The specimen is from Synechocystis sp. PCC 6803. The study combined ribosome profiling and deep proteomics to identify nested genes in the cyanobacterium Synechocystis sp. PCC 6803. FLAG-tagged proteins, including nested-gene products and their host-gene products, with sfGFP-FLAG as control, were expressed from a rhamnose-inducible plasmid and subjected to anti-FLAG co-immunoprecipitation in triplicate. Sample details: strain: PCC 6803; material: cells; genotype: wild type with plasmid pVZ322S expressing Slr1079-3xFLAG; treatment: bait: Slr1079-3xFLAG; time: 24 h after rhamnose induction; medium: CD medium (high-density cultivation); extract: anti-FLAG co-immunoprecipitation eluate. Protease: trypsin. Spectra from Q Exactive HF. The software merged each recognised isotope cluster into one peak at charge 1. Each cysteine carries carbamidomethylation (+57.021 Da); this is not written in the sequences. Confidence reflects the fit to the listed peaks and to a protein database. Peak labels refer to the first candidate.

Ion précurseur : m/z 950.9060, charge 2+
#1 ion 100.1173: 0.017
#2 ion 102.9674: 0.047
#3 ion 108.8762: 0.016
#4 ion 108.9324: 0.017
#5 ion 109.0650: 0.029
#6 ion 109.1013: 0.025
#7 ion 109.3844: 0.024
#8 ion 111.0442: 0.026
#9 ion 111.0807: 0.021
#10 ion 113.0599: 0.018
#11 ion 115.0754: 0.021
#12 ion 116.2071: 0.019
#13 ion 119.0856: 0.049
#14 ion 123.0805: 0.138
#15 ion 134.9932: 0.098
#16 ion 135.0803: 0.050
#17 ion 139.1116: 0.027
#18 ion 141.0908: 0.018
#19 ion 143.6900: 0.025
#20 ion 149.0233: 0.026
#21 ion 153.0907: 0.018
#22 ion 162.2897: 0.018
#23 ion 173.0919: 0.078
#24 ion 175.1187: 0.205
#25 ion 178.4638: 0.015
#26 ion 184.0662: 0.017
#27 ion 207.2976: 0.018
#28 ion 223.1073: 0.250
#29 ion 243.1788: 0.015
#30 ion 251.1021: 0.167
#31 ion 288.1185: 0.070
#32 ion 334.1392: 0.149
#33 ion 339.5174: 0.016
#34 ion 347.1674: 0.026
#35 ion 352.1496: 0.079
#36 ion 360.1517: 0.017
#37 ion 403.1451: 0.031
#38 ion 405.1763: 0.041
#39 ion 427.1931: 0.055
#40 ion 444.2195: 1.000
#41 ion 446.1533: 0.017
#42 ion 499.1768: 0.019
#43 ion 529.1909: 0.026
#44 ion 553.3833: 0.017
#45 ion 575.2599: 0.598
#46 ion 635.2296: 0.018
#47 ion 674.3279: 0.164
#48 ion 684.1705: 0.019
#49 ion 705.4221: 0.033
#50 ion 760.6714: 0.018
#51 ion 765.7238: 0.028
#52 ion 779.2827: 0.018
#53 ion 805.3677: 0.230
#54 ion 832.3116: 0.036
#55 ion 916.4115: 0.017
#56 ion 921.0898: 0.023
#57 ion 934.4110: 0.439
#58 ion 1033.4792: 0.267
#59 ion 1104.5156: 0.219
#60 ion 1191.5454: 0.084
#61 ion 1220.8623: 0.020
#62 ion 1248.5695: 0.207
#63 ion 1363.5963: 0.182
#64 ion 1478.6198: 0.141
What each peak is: 175.1187 -> y1 +R; 347.1674 -> y3 +GD; 444.2195 -> y4 +P; 575.2599 -> y5 +M; 674.3279 -> y6 +V; 805.3677 -> y7 +M; 934.4110 -> y8 +E; 1033.4792 -> y9 +V; 1104.5156 -> y10 +A; 1191.5454 -> y11 +S; 1248.5695 -> y12 +G; 1363.5963 -> y13 +D; 1478.6198 -> y14 +D; 251.1021 -> b2 +SY; 352.1496 -> b3 +T; 427.1931 -> y4-NH3; 334.1392 -> b3-H2O; 405.1763 -> b4-H2O; 635.2296 -> b6-H2O; 779.2827 -> b8-H2O; 223.1073 -> a2; 173.0919 -> int(TA); 288.1185 -> int(TAD); 403.1451 -> int(TADD)
Top hit: SYTADDGSAVEMVMPGDR, 99%
Calculated monoisotopic mass: 1899.7979 Da
Share of listed intensity explained: 81%
From protein: Elongation factor Tu (tuf, P74227)
Position in protein: 344-361
Taxon: Synechocystis sp.